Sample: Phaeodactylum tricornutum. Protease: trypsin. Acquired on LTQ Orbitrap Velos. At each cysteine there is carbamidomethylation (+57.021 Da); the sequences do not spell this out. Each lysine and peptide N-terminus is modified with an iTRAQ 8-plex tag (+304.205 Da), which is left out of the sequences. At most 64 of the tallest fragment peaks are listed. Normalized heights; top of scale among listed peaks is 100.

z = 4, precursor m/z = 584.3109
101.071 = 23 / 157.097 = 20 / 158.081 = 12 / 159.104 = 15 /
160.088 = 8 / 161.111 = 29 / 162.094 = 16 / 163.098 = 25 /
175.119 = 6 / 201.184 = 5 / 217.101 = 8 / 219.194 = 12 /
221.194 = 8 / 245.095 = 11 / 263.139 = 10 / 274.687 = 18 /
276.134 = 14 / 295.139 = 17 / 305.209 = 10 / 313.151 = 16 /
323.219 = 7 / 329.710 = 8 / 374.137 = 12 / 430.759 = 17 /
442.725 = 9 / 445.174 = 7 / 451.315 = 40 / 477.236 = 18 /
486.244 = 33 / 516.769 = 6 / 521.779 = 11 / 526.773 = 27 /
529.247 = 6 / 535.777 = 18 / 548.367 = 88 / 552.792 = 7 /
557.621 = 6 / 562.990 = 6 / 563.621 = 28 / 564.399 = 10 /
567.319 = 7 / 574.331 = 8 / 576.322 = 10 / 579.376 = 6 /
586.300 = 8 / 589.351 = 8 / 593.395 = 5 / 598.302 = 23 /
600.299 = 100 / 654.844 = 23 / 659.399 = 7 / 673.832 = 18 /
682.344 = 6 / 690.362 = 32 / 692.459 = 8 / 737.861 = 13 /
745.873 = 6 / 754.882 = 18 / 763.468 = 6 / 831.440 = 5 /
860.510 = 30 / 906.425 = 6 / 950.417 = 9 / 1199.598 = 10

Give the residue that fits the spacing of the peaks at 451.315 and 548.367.
The gap equals 97.052 and corresponds to proline (P), which has a residue mass of 97.053.

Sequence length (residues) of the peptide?
A total of 16 residues.

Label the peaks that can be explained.
451.315 y1; 548.367 y2; 274.687 y2(2+); 860.510 y5; 430.759 y5(2+); 442.725 b6(2+); 486.244 b7(2+); 535.777 b8(2+); 1199.598 b9; 600.299 b9(2+); 673.832 b10(2+); 737.861 b11(2+); 659.399 y3-NH3; 477.236 b7-H2O(2+); 526.773 b8-H2O(2+); 276.134 int. FQ; 295.139 int. QPS-H2O; 313.151 int. QPS; 101.071 imm Q; 305.209 tag ion

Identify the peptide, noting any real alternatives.
HAAQGDSVEFQPSQPK
Reliability: 0.99

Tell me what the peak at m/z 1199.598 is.
At m/z 1199.598: b9, corresponding to the first 9 residues (HAAQGDSVE), charge 1+.